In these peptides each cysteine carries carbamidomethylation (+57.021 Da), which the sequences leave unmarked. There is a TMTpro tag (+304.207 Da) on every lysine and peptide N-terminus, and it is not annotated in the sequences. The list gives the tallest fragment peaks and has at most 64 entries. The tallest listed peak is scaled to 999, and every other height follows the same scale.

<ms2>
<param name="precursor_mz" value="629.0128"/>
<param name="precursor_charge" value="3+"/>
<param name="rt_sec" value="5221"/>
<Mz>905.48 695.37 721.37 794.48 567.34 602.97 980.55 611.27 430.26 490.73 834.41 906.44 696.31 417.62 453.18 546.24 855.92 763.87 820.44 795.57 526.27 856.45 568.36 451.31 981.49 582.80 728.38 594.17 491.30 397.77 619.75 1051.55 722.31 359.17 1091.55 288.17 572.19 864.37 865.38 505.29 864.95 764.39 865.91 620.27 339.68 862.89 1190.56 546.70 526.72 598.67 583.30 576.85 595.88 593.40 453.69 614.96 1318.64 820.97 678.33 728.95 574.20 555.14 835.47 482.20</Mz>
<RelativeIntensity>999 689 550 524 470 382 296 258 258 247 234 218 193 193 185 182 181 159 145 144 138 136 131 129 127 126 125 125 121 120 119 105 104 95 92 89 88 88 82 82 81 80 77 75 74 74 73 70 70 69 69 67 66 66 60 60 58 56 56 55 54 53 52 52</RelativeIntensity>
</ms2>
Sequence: AESELAWVQHALAR, near certain
Modifications: only the fixed ones | Formula: C78[13C]7H134N22[15N]2O24 | Bonds covered: 11 of 13 | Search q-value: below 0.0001 | From protein: Type I restriction-modification system, DNA-methyltransferase subunit M (KY5_3302c, A0A291Q946) | Residues: 314-327
Annotation:
mz,ion
359.17,y3
397.77,y7++
430.26,y4
490.73,y8++
505.29,b2
526.27,y9++
546.24,b7++
567.34,y5
568.36,y5 isotope
582.80,y10++
595.88,b8++
678.33,y6-NH3
695.37,y6
696.31,y6 isotope
721.37,b4
722.31,b4 isotope
728.38,b10++
763.87,b11++
794.48,y7
795.57,y7 isotope
820.44,b12++
834.41,b5
835.47,b5 isotope
855.92,b13++
905.48,b6
906.44,b6 isotope
980.55,y8
981.49,y8 isotope
1051.55,y9
1091.55,b7
1190.56,b8
1318.64,b9

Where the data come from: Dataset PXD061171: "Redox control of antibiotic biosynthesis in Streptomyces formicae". Material from Streptomyces formicae was analysed. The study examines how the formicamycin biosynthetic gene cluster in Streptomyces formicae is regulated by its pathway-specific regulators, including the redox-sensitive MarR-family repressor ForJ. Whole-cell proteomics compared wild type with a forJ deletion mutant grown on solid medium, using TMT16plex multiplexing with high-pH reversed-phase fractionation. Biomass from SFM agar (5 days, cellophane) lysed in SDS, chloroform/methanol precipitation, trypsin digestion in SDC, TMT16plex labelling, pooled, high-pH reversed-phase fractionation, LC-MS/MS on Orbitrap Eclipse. Recorded for this sample: material: whole-cell biomass; medium: SFM agar; time: 5 days growth. Protein cleavage by trypsin. Fragmentation by CID; spectra measured on Orbitrap Eclipse. MS2 resolution: low (0.5 m/z tolerance).